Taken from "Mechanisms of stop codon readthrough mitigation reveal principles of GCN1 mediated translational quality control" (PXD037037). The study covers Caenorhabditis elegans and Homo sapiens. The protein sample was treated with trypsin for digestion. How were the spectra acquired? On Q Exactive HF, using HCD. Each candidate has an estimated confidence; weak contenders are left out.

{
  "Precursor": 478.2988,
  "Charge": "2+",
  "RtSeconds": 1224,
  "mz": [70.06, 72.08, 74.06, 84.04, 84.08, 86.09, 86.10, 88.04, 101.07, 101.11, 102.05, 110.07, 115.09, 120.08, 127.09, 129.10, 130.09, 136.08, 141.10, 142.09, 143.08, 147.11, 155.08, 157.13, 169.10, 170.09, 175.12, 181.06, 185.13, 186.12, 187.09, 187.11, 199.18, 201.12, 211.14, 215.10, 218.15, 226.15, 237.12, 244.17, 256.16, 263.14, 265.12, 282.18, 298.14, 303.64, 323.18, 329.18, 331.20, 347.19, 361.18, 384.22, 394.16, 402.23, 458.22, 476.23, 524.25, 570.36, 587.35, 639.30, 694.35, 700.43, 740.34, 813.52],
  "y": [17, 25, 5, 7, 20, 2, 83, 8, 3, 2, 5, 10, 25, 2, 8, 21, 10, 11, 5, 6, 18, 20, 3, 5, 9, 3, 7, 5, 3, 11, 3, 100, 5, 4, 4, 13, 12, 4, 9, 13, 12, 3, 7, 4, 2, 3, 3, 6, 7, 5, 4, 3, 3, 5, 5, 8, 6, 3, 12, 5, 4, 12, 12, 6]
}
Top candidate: AALLK(cam)ASPK
Confidence: probable
Mods: carbamidomethylation on K5
Monoisotopic mass: 954.5862 Da
Error: -3.3 ppm
Backbone bonds with an ion: 7 of 8
Precursor neutral mass: 954.583 Da
Ion assignments: 70.06 is immonium P | 84.08 is immonium K-NH3 | 86.10 is immonium L/I | 101.11 is immonium K | 115.09 is a(2) | 129.10 is y(1)-H2O | 130.09 is y(1)-NH3 | 143.08 is b(2) | 147.11 is y(1) | 226.15 is y(2)-H2O | 244.17 is y(2) | 256.16 is b(3) | 331.20 is y(3) | 384.22 is y(4)-H2O | 402.23 is y(4) | 587.35 is y(5) | 700.43 is y(6) | 813.52 is y(7)